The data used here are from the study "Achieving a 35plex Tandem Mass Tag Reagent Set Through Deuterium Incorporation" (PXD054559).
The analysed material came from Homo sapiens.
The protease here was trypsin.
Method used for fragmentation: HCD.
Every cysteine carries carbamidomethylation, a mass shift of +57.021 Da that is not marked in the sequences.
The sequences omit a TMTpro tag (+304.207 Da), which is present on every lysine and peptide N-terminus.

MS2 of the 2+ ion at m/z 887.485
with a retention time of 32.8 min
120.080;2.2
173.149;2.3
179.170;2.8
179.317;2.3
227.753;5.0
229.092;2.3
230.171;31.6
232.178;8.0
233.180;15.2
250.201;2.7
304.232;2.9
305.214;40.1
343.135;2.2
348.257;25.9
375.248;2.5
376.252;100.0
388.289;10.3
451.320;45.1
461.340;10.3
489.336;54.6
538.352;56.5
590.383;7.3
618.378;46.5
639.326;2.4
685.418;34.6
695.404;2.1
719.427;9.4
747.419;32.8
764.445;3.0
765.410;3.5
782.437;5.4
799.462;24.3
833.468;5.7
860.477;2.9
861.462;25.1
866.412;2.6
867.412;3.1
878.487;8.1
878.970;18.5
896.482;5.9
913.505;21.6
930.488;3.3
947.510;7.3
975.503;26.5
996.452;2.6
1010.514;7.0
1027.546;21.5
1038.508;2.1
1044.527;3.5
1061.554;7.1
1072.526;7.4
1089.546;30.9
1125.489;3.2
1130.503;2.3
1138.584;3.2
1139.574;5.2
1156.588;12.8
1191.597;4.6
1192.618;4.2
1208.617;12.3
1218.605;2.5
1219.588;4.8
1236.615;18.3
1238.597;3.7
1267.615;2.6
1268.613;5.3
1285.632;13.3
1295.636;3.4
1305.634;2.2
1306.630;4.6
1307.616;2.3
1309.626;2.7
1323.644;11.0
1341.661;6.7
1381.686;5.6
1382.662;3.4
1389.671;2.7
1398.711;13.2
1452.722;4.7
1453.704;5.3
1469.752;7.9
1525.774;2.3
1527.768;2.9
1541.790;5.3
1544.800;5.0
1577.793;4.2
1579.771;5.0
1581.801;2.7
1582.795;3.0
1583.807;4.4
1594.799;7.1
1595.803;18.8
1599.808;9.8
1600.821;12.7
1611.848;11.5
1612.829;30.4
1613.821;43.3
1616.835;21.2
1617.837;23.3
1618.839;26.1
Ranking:
- AIEENNNFSK (confidence 60%)
- ALEENNNFSK (confidence 35%)
Fragment annotation, taking the likeliest candidate: 120.080 F immonium, 229.092 internal NN, 305.214 whole tag, 343.135 internal NNN, 348.257 a1, 376.252 b1, 451.320 y1, 461.340 a2, 489.336 b2, 538.352 y2, 590.383 a3, 618.378 b3, 685.418 y3, 719.427 a4, 747.419 b4, 782.437 y4-17, 799.462 y4, 833.468 a5, 861.462 b5, 878.970 p-17^2+, 896.482 y5-17, 913.505 y5, 947.510 a6, 975.503 b6, 1010.514 y6-17, 1027.546 y6, 1061.554 a7, 1072.526 b7-17, 1089.546 b7, 1138.584 y7-18, 1156.588 y7, 1208.617 a8, 1218.605 b8-18, 1219.588 b8-17, 1236.615 b8, 1267.615 y8-18, 1268.613 y8-17, 1285.632 y8, 1305.634 b9-18, 1306.630 b9-17, 1323.644 b9, 1381.686 y9-17, 1398.711 y9